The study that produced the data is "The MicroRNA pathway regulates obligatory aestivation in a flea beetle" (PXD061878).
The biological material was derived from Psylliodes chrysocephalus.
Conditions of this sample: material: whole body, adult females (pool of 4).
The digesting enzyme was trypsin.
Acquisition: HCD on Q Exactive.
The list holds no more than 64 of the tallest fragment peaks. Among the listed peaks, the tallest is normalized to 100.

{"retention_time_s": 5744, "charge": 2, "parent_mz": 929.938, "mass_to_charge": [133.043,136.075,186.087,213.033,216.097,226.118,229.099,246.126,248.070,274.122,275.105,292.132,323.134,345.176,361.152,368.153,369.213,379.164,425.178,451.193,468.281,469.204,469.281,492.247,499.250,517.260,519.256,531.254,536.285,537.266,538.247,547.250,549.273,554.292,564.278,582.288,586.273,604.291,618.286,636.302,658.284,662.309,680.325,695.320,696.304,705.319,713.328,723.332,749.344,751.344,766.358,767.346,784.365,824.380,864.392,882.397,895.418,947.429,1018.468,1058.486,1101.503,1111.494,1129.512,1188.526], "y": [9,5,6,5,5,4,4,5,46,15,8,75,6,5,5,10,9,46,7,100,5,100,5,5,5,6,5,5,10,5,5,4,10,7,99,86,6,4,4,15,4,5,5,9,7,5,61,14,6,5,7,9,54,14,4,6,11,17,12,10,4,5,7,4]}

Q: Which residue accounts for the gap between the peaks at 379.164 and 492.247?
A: The step is 113.083; leucine or isoleucine (L/I) has residue mass 113.084 and matches it.

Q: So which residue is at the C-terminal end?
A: L/I (leucine or isoleucine).

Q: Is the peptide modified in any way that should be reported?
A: Yes, it has carbamidomethylation on C17.

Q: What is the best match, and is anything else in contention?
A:
1. QAANTLMAYATSSGLSC(cam)L - 99%

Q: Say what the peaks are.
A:
y2 292.132
y3 379.164
y4 492.247
y5 549.273
y6 636.302
y7 723.332
y8 824.380
y9 895.418
y10 1058.486
y11 1129.512
y2-18 274.122
y3-18 361.152
y5-18 531.254
y6-18 618.286
y7-18 705.319
y11-18 1111.494
b4-17 368.153
b5-17 469.204
b6-17 582.288
b7-17 713.328
b8-17 784.365
b9-17 947.429
b10-17 1018.468
internal AN 186.087
internal NT 216.097
internal SC(cam) 248.070
internal SSGL 345.176
imm(C(cam)) 133.043
imm(Y) 136.075

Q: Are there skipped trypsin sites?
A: Missed cleavages: none.

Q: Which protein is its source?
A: MICOS complex subunit MIC60 (PSYICH_LOCUS14393, A0A9P0D8Y2), residues 706 to 723.

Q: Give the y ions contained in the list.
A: y2, y3, y4, y5, y6, y7, y8, y9, y10 and y11.

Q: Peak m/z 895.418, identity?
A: You are looking at y9 at m/z 895.418, which corresponds to the last 9 residues (ATSSGLSCL), charge 1+.